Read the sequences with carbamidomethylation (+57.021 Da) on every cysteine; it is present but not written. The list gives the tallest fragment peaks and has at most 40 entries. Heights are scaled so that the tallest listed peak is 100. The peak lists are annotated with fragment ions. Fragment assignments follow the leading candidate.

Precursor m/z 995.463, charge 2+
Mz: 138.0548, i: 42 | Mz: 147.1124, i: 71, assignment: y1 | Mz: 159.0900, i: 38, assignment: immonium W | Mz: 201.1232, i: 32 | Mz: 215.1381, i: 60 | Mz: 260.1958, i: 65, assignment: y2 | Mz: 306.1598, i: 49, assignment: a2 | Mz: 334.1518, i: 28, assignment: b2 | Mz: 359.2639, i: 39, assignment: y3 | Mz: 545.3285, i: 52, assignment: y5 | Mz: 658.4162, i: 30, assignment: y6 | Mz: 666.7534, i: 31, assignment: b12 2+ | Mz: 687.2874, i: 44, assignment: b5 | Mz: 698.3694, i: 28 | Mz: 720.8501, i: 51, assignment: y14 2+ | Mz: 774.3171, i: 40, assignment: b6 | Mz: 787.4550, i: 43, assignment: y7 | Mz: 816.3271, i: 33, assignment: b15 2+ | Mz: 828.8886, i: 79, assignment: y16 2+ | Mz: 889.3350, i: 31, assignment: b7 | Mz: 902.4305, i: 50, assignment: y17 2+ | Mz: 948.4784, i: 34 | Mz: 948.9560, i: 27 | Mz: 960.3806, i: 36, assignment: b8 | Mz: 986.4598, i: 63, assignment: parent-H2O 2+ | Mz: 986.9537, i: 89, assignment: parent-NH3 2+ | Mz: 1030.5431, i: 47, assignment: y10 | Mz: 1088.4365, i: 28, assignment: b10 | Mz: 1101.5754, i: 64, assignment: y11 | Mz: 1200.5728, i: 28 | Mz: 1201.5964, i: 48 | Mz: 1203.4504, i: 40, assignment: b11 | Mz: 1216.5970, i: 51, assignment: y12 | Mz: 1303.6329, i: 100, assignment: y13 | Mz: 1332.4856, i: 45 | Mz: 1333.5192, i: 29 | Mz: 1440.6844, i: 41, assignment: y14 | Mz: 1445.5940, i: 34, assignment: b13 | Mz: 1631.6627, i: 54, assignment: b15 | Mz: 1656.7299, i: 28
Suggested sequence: WFTDHSDAGADELGEVIK
Match confidence: 99%
Elemental formula: C88H128N22O31; Calculated mass: 1988.9116 Da; Explained intensity: 78%; Organism: Homo sapiens; Order not shown by the fragments: T3-D4, G9-A10, G14-E15

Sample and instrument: Sample source (organism): Homo sapiens. Sample details: material: healthy skin; clinical group: healthy volunteer. The digest was prepared with trypsin. The spectra come from Q Exactive, and fragmentation was by HCD.